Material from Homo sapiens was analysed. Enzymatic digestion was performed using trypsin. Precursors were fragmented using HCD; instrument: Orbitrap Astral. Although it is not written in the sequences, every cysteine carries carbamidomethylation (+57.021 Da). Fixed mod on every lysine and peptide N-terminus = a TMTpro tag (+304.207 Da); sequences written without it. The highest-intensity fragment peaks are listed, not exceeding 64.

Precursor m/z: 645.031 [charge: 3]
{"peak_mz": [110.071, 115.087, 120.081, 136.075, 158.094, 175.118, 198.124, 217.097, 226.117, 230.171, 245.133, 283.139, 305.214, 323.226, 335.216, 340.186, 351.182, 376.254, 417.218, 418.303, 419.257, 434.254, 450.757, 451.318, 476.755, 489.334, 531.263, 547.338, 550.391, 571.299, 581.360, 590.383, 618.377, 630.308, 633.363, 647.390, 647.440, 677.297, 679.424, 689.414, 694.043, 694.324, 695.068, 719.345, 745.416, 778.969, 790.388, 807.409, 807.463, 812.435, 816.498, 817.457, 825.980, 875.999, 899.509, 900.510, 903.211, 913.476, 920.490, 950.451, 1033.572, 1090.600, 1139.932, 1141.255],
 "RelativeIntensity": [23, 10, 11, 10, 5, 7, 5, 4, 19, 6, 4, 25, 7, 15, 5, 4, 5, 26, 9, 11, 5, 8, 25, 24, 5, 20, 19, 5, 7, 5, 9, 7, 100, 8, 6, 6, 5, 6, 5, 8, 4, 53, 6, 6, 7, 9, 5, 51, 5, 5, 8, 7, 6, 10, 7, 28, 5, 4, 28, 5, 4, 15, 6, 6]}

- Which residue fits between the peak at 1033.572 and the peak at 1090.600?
  Spacing 57.028 -> glycine (G), residue mass 57.021.

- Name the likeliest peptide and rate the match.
  ALEPQGLLLYNGNAR (99%)

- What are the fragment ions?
  y1 (175.118); y4 (417.218); y5 (531.263); y6 (694.324); y7 (807.409); y8 (920.490); y9 (1033.572); y10 (1090.600); b1 (376.254); b2 (489.334); b3 (618.377); b6 (900.510); y1-NH3 (158.094); y6-NH3 (677.297); y7-NH3 (790.388); a3 (590.383); PQ-CO internal (198.124); PQ internal (226.117); PQG internal (283.139); LEP internal (340.186); immonium Y (136.075); tag ion (305.214)